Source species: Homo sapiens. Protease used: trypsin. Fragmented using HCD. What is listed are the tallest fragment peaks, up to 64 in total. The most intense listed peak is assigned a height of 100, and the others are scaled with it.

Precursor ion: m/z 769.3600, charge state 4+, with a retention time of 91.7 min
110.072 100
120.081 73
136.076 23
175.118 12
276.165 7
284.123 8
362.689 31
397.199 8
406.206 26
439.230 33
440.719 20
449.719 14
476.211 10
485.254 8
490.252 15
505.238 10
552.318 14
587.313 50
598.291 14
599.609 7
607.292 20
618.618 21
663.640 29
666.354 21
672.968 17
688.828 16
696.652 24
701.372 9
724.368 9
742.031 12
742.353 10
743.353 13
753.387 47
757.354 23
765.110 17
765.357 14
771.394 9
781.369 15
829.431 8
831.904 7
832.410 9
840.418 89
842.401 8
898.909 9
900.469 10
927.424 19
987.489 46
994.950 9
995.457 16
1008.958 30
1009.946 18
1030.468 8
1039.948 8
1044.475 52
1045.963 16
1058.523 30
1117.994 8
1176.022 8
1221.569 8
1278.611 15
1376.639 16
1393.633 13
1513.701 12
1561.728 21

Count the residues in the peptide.
27 amino acid residues.

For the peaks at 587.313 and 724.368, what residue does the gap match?
Spacing 137.055 -> histidine (H), residue mass 137.059.

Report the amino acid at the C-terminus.
Residue: arginine (R).

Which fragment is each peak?
  175.118 y1
  276.165 y2
  439.230 y3
  552.318 y4
  666.354 y5
  753.387 y6
  840.418 y7
  987.489 y8
  1058.523 y9
  1221.569 y10
  1278.611 y11
  1393.633 y12
  1561.728 y14
  781.369 y14(2+)
  1176.022 y21(2+)
  587.313 b5
  724.368 b6
  362.689 b6(2+)
  406.206 b7(2+)
  449.719 b8(2+)
  607.292 b11(2+)
  1376.639 b12
  688.828 b12(2+)
  1513.701 b13
  757.354 b13(2+)
  505.238 b13(3+)
  898.909 b16(2+)
  599.609 b16(3+)
  927.424 b17(2+)
  618.618 b17(3+)
  1008.958 b18(2+)
  672.968 b18(3+)
  1044.475 b19(2+)
  696.652 b19(3+)
  1117.994 b20(2+)
  1030.468 y18-18(2+)
  397.199 b7-18(2+)
  440.719 b8-18(2+)
  490.252 b9-18(2+)
  598.291 b11-18(2+)
  765.110 precursor-17(4+)
  284.123 int(PAD)
  110.072 Imm-H
  120.081 Imm-F
  136.076 Imm-Y
  765.357 precursor-17(4+) isotope

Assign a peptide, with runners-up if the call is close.
RLSTEHSSVSEYHPADGYAFSSNIYTR [high, 99%]